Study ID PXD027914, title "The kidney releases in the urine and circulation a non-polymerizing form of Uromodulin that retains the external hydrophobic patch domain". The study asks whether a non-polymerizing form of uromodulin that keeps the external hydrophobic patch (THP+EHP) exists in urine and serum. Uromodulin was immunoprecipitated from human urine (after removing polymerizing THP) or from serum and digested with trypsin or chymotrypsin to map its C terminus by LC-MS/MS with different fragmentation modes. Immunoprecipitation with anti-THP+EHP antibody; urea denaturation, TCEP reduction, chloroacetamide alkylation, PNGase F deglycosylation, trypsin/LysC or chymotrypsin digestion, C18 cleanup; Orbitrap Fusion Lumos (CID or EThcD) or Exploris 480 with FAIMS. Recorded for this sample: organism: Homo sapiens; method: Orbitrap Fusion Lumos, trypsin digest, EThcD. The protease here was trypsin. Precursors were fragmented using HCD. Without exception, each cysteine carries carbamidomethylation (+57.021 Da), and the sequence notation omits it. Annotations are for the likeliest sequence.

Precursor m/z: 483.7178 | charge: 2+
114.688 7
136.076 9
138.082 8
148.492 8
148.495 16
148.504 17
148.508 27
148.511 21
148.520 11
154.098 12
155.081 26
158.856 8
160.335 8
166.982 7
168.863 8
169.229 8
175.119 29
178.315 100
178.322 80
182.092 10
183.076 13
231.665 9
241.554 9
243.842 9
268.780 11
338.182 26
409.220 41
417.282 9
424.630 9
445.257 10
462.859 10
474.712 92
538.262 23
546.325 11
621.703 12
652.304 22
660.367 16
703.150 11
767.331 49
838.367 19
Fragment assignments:
175.12  y1
338.18  y2
409.22  y3
538.26  y4
652.30  y5
767.33  y6
838.37  y7
182.09  b2-18
183.08  b2-17
474.71  precursor-18^2
136.08  Imm-Y
Proposed sequence: QADNEAYR (secure, 99%)
Chemical formula: C39H59N13O16
Theoretical neutral mass: 965.4203 Da
Share of listed intensity explained: 40%
Backbone bonds with an ion: 7 of 7
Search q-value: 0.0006